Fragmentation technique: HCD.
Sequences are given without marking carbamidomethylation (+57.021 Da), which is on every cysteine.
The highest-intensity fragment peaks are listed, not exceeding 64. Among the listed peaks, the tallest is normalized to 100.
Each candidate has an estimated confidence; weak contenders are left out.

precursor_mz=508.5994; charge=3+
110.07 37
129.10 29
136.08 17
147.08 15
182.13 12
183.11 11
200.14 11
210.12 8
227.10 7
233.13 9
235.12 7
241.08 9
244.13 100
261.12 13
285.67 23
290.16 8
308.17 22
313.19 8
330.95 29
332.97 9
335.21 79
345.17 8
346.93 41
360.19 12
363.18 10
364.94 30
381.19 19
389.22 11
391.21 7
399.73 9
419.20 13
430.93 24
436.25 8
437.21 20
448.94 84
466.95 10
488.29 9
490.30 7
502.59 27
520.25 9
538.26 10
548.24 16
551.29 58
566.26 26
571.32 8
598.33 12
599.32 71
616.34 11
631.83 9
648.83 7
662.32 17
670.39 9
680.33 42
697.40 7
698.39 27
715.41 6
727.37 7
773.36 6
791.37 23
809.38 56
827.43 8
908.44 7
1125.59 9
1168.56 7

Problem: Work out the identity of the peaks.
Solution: 147.08 y1 | 244.13 y2 | 381.19 y3 | 551.29 y5 | 680.33 y6 | 809.38 y7 | 908.44 y8 | 1168.56 y10 | 648.83 y11++ | 616.34 b5 | 715.41 b6 | 227.10 y2-NH3 | 363.18 y3-H2O | 662.32 y6-H2O | 791.37 y7-H2O | 210.12 b2-H2O | 436.25 b4-NH3 | 598.33 b5-H2O | 599.32 b5-NH3 | 697.40 b6-H2O | 698.39 b6-NH3 | 827.43 b7-NH3 | 1125.59 b10-H2O | 631.83 b11-H2O++ | 200.14 a2 | 502.59 precursor-H2O+++ | 233.13 int. PY-CO | 235.12 int. HP | 261.12 int. PY | 308.17 int. GLH | 360.19 int. PYV | 389.22 int. KPY | 437.21 int. EGLH | 488.29 int. VKPY | 110.07 imm. H | 136.08 imm. Y

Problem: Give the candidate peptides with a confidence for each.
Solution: QVKPYVEEGLHPQ 0.99